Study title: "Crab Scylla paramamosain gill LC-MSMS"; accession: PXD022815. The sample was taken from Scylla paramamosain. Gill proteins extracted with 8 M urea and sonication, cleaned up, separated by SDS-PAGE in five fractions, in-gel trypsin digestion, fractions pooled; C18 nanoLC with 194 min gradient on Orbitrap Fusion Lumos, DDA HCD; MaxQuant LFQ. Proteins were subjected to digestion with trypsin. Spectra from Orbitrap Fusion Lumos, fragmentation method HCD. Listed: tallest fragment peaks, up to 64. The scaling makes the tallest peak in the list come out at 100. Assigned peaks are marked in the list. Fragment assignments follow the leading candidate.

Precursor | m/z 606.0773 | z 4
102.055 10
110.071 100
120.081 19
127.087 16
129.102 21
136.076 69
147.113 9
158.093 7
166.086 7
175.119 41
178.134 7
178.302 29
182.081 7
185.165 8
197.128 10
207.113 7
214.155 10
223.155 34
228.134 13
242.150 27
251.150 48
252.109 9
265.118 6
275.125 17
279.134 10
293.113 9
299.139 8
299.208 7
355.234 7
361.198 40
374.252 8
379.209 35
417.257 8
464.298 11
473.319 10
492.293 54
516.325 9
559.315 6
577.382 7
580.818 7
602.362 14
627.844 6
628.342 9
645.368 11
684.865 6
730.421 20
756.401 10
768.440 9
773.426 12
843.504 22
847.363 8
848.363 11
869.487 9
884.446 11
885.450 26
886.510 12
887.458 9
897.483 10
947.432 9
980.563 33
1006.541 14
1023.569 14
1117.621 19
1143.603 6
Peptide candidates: no reliable match